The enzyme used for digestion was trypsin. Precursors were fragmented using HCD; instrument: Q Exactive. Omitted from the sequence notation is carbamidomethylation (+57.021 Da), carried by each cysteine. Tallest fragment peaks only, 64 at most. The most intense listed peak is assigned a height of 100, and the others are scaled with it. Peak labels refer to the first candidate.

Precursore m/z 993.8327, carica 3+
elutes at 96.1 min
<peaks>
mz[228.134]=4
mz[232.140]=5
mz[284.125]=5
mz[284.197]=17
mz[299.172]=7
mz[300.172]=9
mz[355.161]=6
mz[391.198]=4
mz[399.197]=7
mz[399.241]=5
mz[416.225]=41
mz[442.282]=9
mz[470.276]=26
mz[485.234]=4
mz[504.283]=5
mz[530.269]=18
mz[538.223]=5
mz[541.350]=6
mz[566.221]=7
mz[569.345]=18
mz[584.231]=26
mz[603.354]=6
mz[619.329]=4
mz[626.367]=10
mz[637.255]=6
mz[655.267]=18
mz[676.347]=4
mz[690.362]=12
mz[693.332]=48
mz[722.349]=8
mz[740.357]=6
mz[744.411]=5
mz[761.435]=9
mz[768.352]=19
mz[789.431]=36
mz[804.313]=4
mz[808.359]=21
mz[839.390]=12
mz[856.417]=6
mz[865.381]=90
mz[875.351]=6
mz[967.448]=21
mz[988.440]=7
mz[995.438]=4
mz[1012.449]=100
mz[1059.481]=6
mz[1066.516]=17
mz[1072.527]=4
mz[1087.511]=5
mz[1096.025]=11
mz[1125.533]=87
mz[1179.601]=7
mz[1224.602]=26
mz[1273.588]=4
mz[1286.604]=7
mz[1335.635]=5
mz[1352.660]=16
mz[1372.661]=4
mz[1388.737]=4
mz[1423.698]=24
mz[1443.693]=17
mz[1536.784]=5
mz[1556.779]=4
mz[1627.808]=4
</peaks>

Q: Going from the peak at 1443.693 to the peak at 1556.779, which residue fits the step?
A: Gap: 113.086 | Match: leucine or isoleucine (L/I) | Residue mass: 113.084

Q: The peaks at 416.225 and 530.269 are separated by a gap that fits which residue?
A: The residue mass of asparagine (N) is 114.043, which matches the gap of 114.044.

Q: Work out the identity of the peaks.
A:
m/z 228.134: QV internal
m/z 232.140: y2
m/z 284.125: PGE internal
m/z 284.197: b3
m/z 299.172: AQV internal
m/z 300.172: LW internal
m/z 355.161: PGEA internal
m/z 399.197: y4-NH3
m/z 399.241: VLW internal
m/z 416.225: y4
m/z 442.282: a4
m/z 470.276: b4
m/z 530.269: y5
m/z 541.350: a5
m/z 569.345: b5
m/z 626.367: b6
m/z 693.332: y6
m/z 761.435: a7
m/z 789.431: b7
m/z 808.359: y7
m/z 865.381: y8
m/z 1012.449: y9
m/z 1087.511: y22-NH3^2
m/z 1096.025: y22^2
m/z 1125.533: y10
m/z 1224.602: y11
m/z 1335.635: y12-NH3
m/z 1352.660: y12
m/z 1372.661: b14
m/z 1423.698: y13
m/z 1443.693: b15
m/z 1536.784: y14
m/z 1556.779: b16
m/z 1627.808: b17

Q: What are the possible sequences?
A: AVLWVGYPGEAGGDAIAQVIFGDYNPSGR - highly likely

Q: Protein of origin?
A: Probable beta-D-xylosidase 5 (BXL5, Q9LJN4, Arabidopsis thaliana), residues 549 to 577; number of other genes with the same peptide: 3.